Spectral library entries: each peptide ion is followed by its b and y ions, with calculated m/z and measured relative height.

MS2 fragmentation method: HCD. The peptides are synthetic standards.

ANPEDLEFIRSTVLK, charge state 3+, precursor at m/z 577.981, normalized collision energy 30
147.113 11 y1
186.087 22 b2
260.197 8 y2
482.303 5 y8^2
546.824 5 y9^2
603.366 10 y10^2
660.880 28 y11^2
703.446 2 y6
725.401 24 y12^2
773.927 100 y13^2
816.530 2 y7
963.599 3 y8
1092.641 3 y9
1320.752 2 y11

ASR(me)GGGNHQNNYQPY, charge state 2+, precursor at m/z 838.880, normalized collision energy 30
182.081 5 y1
279.134 37 y2
440.213 6 b9^2
497.234 9 b10^2
554.256 29 b11^2
614.300 4 b7
635.787 53 b12^2
699.817 100 b13^2
748.343 3 b14^2
751.359 13 b8
879.418 9 b9
993.461 6 b10
1107.504 5 b11
1270.567 8 b12
1398.626 19 b13

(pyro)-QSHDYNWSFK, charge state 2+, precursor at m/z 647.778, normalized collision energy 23
147.113 56 y1
199.071 1 b2
294.181 58 y2
336.130 79 b3
381.213 55 y3
451.157 93 b4
457.675 3 b7^2
501.191 3 b8^2
548.746 100 y8^2
567.293 29 y4
592.262 5 y9^2
614.221 46 b5
681.336 54 y5
728.263 40 b6
844.399 47 y6
914.343 23 b7
959.426 59 y7
1001.375 19 b8
1148.443 8 b9

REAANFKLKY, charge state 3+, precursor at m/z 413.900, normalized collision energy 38
182.081 33 y1
286.151 47 b2
310.176 39 y2
349.715 3 y5^2
357.188 100 b3
423.260 13 y3
428.225 74 b4
465.761 12 b8^2
529.809 2 b9^2
542.268 82 b5
551.355 20 y4
689.337 28 b6
698.424 10 y5
817.432 19 b7
930.516 3 b8

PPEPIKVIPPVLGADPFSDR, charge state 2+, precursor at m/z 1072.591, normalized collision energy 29
175.119 10 y1
324.155 14 b3
421.208 1 b4
534.292 6 b5
621.299 100 y5
635.825 1 y12^2
662.387 20 b6
761.456 12 b7
762.445 4 b15^2
864.385 2 y8
874.540 60 b8
911.017 7 y17^2
971.592 2 b9
975.538 2 y18^2
977.469 3 y9
1024.065 7 y19^2
1167.714 2 b11
1173.590 4 y11
1270.643 82 y12
1280.798 2 b12
1383.727 23 y13
1482.795 13 y14
1523.883 43 b15
1610.890 4 y15
1821.027 7 y17
1950.069 2 y18
1970.063 4 b19

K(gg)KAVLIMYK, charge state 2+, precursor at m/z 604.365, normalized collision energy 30
147.113 71 y1
310.176 100 y2
327.719 3 b5^2
371.240 42 b2
384.261 9 b6^2
441.217 59 y3
442.277 13 b3
449.781 10 b7^2
531.312 3 b8^2
541.346 16 b4
554.301 16 y4
654.430 36 b5
667.385 19 y5
766.453 18 y6
767.514 71 b6
837.490 83 y7
898.554 94 b7
965.585 25 y8
1061.618 34 b8

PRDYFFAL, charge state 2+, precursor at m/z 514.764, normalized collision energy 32
132.102 50 y1
203.139 36 y2
254.161 5 b2
266.629 1 b4^2
340.164 5 b5^2
350.207 1 y3
369.188 6 b3
413.698 3 b6^2
532.251 18 b4
679.320 100 b5
826.388 86 b6
897.425 46 b7